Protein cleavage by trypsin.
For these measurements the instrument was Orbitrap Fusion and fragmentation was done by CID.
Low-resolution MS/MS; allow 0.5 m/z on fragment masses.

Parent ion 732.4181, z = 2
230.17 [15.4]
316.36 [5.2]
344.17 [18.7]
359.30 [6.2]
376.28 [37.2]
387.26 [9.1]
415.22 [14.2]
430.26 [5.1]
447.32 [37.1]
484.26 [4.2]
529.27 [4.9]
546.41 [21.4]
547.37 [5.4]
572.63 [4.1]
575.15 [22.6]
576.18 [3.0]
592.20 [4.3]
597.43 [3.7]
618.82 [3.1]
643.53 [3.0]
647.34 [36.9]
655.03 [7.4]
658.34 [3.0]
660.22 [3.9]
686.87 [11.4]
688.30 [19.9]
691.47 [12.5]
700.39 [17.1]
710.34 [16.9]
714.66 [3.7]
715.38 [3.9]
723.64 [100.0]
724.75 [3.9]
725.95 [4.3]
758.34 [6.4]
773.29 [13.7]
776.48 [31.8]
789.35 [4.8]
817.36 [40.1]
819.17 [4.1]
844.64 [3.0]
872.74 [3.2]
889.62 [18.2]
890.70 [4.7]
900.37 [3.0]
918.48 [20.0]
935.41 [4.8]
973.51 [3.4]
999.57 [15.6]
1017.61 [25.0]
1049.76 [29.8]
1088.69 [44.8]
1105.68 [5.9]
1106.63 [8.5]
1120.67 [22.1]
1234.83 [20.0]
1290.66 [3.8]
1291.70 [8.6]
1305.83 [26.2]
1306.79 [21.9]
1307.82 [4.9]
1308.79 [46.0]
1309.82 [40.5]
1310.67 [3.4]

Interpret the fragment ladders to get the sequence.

Neutral mass 1462.822 Da (precursor m/z 732.4181, 2+).

Reading the y ions from the C-terminus, with water plus a proton (19.018) as the start:
y1 376.28: +357.26 = K(+229.16)
y2 447.32: +71.04 = A
y3 546.41: +99.09 = V
y4 647.34: +100.93 = T
y5 776.48: +129.14 = E
y6 889.62: +113.14 = L/I
y7 1049.76: +160.14 = C(+57.02)
y8 1120.67: +70.91 = A
Final y -> MH+: 343.16 = N with the terminal +229.16

b series read N-terminus first; origin at a proton (1.007):
b1 344.17: +343.16 = N with the terminal +229.16
b2 415.22: +71.05 = A
b3 575.15: +159.93 = C(+57.02)
b4 688.30: +113.15 = L/I
b5 817.36: +129.06 = E
b6 918.48: +101.12 = T
b7 1017.61: +99.13 = V
b8 1088.69: +71.08 = A
MH+ minus water minus the last b ion: 357.13 = K(+229.16)

The matched peptide reads [TMT6plex]-NAC[Carbamidomethyl]LETVAK[TMT6plex] and has a calculated mass of 1462.822 Da. The steps do not tell L from I, so the letters chosen there are not shown by the ladders.

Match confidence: very high, 99%
Interpreted peaks:
316.36,a1
344.17,b1
359.30,y1-17
376.28,y1
387.26,a2
415.22,b2
430.26,y2-17
447.32,y2
529.27,y3-17
546.41,y3
575.15,b3
576.18,b3 M+1
647.34,y4
688.30,b4
723.64,prec-18(2+)
758.34,y5-18
776.48,y5
789.35,a5
817.36,b5
889.62,y6
890.70,y6 M+1
900.37,b6-18
918.48,b6
999.57,b7-18
1017.61,b7
1049.76,y7
1088.69,b8
1120.67,y8